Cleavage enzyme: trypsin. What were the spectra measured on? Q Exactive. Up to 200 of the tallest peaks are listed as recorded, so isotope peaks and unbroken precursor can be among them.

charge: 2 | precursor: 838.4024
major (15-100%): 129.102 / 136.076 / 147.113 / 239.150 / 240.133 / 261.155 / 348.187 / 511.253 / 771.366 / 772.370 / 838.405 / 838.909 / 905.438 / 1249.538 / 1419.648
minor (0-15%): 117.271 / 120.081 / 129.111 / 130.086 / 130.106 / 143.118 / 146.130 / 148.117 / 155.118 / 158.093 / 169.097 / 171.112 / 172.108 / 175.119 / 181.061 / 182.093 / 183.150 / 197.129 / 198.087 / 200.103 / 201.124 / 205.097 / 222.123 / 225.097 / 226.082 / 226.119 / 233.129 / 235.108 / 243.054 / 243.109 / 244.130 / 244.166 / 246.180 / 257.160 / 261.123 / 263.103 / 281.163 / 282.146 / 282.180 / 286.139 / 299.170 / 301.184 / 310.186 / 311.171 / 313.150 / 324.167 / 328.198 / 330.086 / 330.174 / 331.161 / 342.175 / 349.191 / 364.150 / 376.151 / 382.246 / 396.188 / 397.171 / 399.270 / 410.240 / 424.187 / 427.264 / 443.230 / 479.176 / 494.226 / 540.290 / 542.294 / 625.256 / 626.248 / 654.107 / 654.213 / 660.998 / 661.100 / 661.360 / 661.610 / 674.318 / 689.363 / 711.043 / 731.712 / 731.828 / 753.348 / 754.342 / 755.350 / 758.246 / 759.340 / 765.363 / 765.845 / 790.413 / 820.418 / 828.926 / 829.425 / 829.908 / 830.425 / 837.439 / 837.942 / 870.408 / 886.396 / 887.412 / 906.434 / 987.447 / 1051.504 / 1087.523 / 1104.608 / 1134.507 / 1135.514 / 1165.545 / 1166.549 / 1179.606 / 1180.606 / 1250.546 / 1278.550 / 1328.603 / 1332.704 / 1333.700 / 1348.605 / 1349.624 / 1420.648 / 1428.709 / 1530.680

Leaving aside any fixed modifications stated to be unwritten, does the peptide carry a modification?
No, there is none to report.

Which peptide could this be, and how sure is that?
{"KQAVDFTDPYYSNK": "99%"}

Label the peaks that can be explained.
| m/z | ion |
|---|---|
| 147.113 | y1 |
| 261.155 | y2 |
| 348.187 | y3 |
| 511.253 | y4 |
| 674.318 | y5 |
| 771.366 | y6 |
| 886.396 | y7 |
| 987.447 | y8 |
| 494.226 | y8^2 |
| 1134.507 | y9 |
| 1249.538 | y10 |
| 1348.605 | y11 |
| 1419.648 | y12 |
| 257.160 | b2 |
| 328.198 | b3 |
| 427.264 | b4 |
| 542.294 | b5 |
| 689.363 | b6 |
| 790.413 | b7 |
| 905.438 | b8 |
| 1165.545 | b10 |
| 1328.603 | b11 |
| 765.363 | b13^2 |
| 129.102 | y1-H2O |
| 130.086 | y1-NH3 |
| 244.130 | y2-NH3 |
| 330.174 | y3-H2O |
| 331.161 | y3-NH3 |
| 753.348 | y6-H2O |
| 754.342 | y6-NH3 |
| 1530.680 | y13-NH3 |
| 765.845 | y13-NH3^2 |
| 239.150 | b2-H2O |
| 240.133 | b2-NH3 |
| 310.186 | b3-H2O |
| 311.171 | b3-NH3 |
| 410.240 | b4-NH3 |
| 887.412 | b8-H2O |
| 399.270 | a4 |
| 838.405 | parent^2 |
| 143.118 | int(AV-CO) |
| 171.112 | int(AV) |
| 172.108 | int(QA-CO) |
| 200.103 | int(QA) |
| 233.129 | int(PY-CO) |
| 235.108 | int(DF-CO) |
| 261.123 | int(PY) |
| 263.103 | int(DF) |
| 286.139 | int(AVD) |
| 299.170 | int(QAV) |
| 364.150 | int(DFT) |
| 376.151 | int(DPY) |
| 424.187 | int(PYY) |
| 479.176 | int(DFTD) |
| 120.081 | imm F |
| 136.076 | imm Y |
| 130.106 | y1-H2O iso1 |
| 148.117 | y1 iso1 |
| 349.191 | y3 iso1 |
| 755.350 | y6-NH3 iso1 |
| 772.370 | y6 iso1 |
| 838.909 | parent^2 iso1 |
| 906.434 | b8 iso1 |
| 1135.514 | y9 iso1 |
| 1166.549 | b10 iso1 |
| 1250.546 | y10 iso1 |
| 1420.648 | y12 iso1 |